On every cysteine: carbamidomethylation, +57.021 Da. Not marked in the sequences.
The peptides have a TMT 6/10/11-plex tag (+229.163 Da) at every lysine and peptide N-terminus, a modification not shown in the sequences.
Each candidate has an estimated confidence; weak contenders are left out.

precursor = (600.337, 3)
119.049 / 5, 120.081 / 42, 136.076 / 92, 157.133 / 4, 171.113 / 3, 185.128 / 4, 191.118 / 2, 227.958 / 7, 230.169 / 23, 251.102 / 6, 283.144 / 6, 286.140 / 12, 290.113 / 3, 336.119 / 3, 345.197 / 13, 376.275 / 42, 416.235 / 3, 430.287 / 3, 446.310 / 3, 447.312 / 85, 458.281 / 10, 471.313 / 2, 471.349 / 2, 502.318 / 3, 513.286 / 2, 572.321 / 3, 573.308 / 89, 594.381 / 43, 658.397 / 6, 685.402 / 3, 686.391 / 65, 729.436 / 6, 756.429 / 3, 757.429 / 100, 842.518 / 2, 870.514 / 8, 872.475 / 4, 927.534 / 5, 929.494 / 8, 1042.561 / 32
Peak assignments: 376.28 -> y1, 447.31 -> y2, 594.38 -> y3, 872.48 -> y5, 929.49 -> y6, 345.20 -> b1, 458.28 -> b2, 573.31 -> b3, 686.39 -> b4, 757.43 -> b5, 870.51 -> b6, 927.53 -> b7, 1042.56 -> b8, 430.29 -> a2, 658.40 -> a4, 729.44 -> a5, 842.52 -> a6, 157.13 -> int LA-CO, 171.11 -> int LG, 185.13 -> int LA, 286.14 -> int LGD, 336.12 -> int GDY, 120.08 -> immonium F, 136.08 -> immonium Y, 230.17 -> intact tag
Top candidate: DIDLALGDYFAK - secure
PTMs: only the fixed ones; Molecular formula: C78[13C]8H133N15[15N]2O24; Theoretical neutral mass: 1797.9918 Da; Share of listed intensity explained: 93%; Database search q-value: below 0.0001; Source protein: Hsc70Cb, isoform G (Hsp110, M9MSL3); Protein positions: 232-243; Protein's organism: Drosophila melanogaster

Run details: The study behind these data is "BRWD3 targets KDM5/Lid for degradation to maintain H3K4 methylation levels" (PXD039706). Source organism: Drosophila melanogaster. Sample details: material: embryos; time: 18-24 h after egg laying; extract: anti-HA immunoprecipitation; mixed conditions: BRWD3-HA IP and Oregon-R control IP, 3 replicates each. Proteins were digested with trypsin. Mass spectrometer: Orbitrap Fusion. Fragmentation method: HCD.